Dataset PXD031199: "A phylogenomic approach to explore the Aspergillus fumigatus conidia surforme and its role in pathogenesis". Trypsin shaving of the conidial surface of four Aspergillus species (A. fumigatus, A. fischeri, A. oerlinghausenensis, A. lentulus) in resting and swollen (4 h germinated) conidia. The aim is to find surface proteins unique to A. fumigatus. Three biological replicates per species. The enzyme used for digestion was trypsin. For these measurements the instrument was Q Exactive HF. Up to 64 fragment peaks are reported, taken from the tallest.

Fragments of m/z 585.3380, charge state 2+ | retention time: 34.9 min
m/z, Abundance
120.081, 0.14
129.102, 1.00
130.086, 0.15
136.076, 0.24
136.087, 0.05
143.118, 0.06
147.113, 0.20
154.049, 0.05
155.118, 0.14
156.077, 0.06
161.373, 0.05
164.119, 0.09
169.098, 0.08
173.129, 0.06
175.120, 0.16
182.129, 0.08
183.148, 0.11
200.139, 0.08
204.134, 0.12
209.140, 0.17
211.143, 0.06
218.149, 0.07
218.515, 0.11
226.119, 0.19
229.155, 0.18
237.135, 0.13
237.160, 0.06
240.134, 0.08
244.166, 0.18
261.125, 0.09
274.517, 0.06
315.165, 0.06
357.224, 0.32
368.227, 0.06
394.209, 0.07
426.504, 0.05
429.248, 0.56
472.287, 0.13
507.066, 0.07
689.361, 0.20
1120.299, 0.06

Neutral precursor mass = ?
1168.661 Da = 2 × (m/z − 1.00728).

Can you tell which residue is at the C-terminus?
That is lysine (K).

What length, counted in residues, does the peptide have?
The peptide has 11 residues.

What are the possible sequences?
{"KAAPLPYPQGK": "99%"}

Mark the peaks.
129.102: y1-H2O
130.086: y1-NH3
136.076: immonium Y
147.113: y1
182.129: b2-H2O
200.139: b2
204.134: y2
240.134: int AAP
315.165: y3-NH3
368.227: b4
429.248: y4
689.361: y6

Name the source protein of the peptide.
60S ribosomal protein L8 (Aud_004086, A0A8H3N834, Aspergillus udagawae), residues 8 to 18; the same sequence is also encoded elsewhere (other genes: 2).

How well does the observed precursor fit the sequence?
Theoretical m/z 585.3375; mass error +0.9 ppm.

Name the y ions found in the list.
y1, y2, y4 and y6.